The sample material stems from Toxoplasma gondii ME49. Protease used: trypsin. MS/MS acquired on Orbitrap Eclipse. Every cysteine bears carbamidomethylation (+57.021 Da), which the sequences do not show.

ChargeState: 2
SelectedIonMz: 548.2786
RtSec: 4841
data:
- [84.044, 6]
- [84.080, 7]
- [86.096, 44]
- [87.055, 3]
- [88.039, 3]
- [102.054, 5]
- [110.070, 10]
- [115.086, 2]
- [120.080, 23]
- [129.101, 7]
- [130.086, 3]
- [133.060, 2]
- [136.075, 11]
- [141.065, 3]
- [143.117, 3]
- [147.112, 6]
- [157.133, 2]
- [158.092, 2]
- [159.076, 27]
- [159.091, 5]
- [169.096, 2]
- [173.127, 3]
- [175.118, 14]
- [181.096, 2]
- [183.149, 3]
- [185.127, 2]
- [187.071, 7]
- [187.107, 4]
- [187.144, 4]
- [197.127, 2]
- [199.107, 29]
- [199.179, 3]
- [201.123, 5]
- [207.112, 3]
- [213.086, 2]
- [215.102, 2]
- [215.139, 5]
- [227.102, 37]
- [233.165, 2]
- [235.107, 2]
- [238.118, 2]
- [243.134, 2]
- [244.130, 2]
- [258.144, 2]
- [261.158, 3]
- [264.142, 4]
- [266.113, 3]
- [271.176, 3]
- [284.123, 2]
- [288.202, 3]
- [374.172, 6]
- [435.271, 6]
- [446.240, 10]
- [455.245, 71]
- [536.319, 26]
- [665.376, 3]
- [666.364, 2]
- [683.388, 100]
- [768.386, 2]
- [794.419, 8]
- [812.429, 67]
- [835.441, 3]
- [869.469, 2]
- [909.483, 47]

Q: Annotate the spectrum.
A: 175.12 [y1+ +R]; 288.20 [y2+ +L]; 435.27 [y3+ +F]; 536.32 [y4+ +T]; 683.39 [y5+ +F]; 812.43 [y6+ +E]; 909.48 [y7+ +P]; 455.25 [y7++]; 187.07 [b2+ +DA]; 284.12 [b3+ +P]; 158.09 [y1-NH3+]; 271.18 [y2-NH3+]; 665.38 [y5-H2O+]; 666.36 [y5-NH3+]; 794.42 [y6-H2O+]; 446.24 [y7-H2O++]; 266.11 [b3-H2O+]; 88.04 [a1+]; 159.08 [a2+]; 169.10 [int AP]; 199.11 [int PE-CO]; 227.10 [int PE]; 233.17 [int FL-CO]; 261.16 [int FL]; 374.17 [int PEF]; 84.04 [Imm-E-H2O]; 86.10 [Imm-L/I]; 102.05 [Imm-E]; 120.08 [Imm-F]

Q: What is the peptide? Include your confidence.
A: DAPEFTFLR, 99%

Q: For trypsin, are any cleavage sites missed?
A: It has none.

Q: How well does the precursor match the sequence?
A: The mass error is +2.7 ppm, as the calculated m/z is 548.2771.

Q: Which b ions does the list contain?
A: b2 and b3.